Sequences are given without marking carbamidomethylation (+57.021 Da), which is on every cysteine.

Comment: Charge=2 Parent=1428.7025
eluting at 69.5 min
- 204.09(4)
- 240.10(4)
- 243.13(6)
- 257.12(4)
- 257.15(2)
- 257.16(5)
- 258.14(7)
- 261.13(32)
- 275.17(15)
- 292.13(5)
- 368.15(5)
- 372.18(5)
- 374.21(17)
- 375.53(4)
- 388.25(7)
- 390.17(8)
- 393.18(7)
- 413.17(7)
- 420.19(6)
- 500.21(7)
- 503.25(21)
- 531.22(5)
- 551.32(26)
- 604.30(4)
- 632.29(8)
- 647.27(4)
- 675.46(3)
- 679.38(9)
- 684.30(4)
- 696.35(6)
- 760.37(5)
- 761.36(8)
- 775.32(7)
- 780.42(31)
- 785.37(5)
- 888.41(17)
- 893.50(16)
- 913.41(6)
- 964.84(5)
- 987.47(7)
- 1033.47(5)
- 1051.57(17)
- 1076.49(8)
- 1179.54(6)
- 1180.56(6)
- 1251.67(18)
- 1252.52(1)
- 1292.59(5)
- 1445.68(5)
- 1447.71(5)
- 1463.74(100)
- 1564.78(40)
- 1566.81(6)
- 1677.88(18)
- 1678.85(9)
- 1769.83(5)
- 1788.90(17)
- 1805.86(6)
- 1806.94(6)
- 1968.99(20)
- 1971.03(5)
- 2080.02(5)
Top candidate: LM(ox)LEEQQYQLTPDAESALTQYIQK [0.99]
Modifications: oxidation on M2 | Molecular formula: C125H198N30O44S | Backbone bonds with an ion: 16 of 23 | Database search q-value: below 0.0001 | Source protein: Rubisco expression protein (cbbX, A0A6B9XT36) | Protein positions: 210-233 | Species: Phaeodactylum tricornutum
What each peak is:
275.17	y2 +QK
388.25	y3 +I
551.32	y4 +Y
679.38	y5 +Q
780.42	y6 +T
893.50	y7 +L
1051.57	y9 +SA
1251.67	y11 +AE
1463.74	y13 +PD
1564.78	y14 +T
1677.88	y15 +L
1968.99	y17 +YQ
261.13	b2 +LM(ox)
374.21	b3 +L
503.25	b4 +E
632.29	b5 +E
888.41	b7 +QQ
1179.54	b9 +YQ
257.16	y2-H2O
258.14	y2-NH3
1788.90	y16-NH3
2080.02	y18-NH3
696.35	b6-CH4SO
987.47	b8-CH4SO
1033.47	b8-H2O
604.30	a5
243.13	int LE
257.12	int QQ
292.13	int QY
372.18	int LEE
390.17	int M(ox)LE
393.18	int TQY
413.17	int PDAE
420.19	int QQY

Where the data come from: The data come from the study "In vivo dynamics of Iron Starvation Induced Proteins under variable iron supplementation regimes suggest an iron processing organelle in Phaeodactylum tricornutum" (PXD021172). Organism(s): Phaeodactylum tricornutum. Experimental condition: material: cells. The protein sample was treated with trypsin for digestion. Spectra were acquired on Q Exactive Plus.